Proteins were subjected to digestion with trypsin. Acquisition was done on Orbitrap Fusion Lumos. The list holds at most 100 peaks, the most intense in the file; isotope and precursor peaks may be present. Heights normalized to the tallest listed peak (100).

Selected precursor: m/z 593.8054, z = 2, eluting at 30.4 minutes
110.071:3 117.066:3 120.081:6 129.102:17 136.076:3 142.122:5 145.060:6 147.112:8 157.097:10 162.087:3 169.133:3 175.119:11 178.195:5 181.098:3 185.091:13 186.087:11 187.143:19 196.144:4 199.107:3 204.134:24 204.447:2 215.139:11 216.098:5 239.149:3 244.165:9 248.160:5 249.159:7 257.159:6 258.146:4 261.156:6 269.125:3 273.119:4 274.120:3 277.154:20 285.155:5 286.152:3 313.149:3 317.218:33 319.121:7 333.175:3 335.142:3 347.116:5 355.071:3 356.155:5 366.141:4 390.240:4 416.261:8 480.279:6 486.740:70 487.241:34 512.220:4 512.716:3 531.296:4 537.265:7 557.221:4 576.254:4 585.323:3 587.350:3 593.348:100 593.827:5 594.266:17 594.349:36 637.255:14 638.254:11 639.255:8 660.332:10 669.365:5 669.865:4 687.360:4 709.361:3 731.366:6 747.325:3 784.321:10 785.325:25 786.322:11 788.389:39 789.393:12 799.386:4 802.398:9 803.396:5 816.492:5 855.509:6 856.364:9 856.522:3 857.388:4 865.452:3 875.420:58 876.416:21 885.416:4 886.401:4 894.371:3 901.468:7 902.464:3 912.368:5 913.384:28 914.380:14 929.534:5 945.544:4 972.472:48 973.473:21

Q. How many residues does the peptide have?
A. It contains 11 residues.

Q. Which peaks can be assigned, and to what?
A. y1+ = 175.12 | y3+ = 416.26 | y5+ = 660.33 | y6+ = 731.37 | y7+ = 788.39 | y8+ = 875.42 | y9+ = 972.47 | y9++ = 486.74 | y10++ = 537.27 | b2+ = 215.14 | y2-NH3+ = 286.15 | a2+ = 187.14 | internal SGA = 216.10 | internal PSGA = 313.15 | internal PSGAED = 557.22 | y9++ iso1 = 487.24 | y7+ iso1 = 789.39 | y8+ iso1 = 876.42 | y9+ iso1 = 973.47

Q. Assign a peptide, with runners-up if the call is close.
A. LTPSGAEDLQR [very strong]

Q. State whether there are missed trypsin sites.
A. None were missed.